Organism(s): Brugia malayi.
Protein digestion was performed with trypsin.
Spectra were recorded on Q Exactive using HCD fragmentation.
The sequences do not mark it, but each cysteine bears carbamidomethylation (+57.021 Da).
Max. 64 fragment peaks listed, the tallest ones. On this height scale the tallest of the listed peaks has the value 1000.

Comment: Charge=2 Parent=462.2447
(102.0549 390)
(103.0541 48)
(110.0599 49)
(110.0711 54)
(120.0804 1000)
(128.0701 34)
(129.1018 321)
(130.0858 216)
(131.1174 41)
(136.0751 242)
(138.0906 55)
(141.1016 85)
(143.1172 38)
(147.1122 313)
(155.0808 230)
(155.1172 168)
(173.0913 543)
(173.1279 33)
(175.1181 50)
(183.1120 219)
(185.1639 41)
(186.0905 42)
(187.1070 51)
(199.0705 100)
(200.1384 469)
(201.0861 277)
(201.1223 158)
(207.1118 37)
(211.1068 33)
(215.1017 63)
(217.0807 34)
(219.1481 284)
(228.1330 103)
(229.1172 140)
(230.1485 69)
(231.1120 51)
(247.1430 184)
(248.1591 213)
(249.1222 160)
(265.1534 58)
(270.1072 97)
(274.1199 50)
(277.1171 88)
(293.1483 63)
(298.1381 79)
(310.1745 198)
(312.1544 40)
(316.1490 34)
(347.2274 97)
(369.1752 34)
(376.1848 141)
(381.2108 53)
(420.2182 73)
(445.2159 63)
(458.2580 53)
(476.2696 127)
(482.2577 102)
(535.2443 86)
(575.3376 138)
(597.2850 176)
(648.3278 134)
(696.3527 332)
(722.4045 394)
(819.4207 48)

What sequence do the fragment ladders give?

Precursor record: m/z 462.2447 | charge 2+ | neutral mass 922.475 Da.

Beginning at water plus a proton (19.018), read the y ions from the C-terminus:
y1 147.1122: +128.0944 = K
y2 310.1745: +163.0623 = Y
y3 381.2108: +71.0363 = A
y4 482.2577: +101.0469 = T
y5 597.2850: +115.0273 = D
y6 696.3527: +99.0677 = V
Last y ion to MH+: 227.13 = a gap (could be A + R, or L/I + N, or Q + V, in either order)

Partial sequence: [gap 227.13]VDTAYK.

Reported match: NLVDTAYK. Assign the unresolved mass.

227.13: NL, 227.127 by calculation
The whole peptide comes to 922.476 Da, against 922.475 measured.

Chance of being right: 0.99
Peaks accounted for:
200.1384  a2+
696.3527  y6+
129.1018  y1-H2O+
147.1122  y1+
136.0751  Y immonium
130.0858  y1-NH3+
310.1745  y2+
597.2850  y5+
228.1330  b2+
482.2577  y4+
298.1381  int. VDT-H2O
293.1483  y2-NH3+
381.2108  y3+
316.1490  int. VDT
211.1068  b2-NH3+